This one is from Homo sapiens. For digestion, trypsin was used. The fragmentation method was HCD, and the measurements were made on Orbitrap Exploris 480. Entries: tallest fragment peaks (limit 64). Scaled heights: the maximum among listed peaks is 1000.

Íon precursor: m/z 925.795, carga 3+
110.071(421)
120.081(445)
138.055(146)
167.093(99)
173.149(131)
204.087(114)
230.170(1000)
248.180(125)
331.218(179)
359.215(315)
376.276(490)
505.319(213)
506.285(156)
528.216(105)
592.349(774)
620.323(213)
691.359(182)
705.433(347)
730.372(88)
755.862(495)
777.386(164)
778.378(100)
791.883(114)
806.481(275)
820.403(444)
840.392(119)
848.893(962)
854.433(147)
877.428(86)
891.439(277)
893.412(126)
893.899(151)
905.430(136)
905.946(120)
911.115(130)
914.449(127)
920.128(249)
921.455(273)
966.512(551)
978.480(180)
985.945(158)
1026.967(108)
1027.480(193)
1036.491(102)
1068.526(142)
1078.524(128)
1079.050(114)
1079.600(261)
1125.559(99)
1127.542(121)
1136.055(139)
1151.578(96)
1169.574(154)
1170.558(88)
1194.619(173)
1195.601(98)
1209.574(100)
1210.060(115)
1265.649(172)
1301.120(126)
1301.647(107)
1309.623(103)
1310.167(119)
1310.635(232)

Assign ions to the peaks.
376.276 → y1+
505.319 → y2+
592.349 → y3+
705.433 → y4+
806.481 → y5+
966.512 → y6+
1079.600 → y7+
1194.619 → y8+
1265.649 → y9+
730.372 → y10++
854.433 → y12++
978.480 → y14++
1078.524 → y16++
359.215 → b1+
506.285 → b2+
620.323 → b3+
691.359 → b4+
820.403 → b5+
921.455 → b6+
1068.526 → b7+
1169.574 → b8+
755.862 → b10++
848.893 → b12++
905.430 → b13++
840.392 → b12-NH3++
1026.967 → b15-H2O++
331.218 → a1+
920.128 → precursor-NH3+++
528.216 → int FH(cam)AD
110.071 → Imm-H
120.081 → Imm-F
230.170 → intact tag

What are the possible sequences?
* (tmt)-EFNAETFTFH(cam)ADIC(cam)TLSEK(tmt) 90%

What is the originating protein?
Albumin (ALB, P02768), residues 525 to 543.

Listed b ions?
b1, b2, b3, b4, b5, b6, b7, b8, b10, b12 and b13.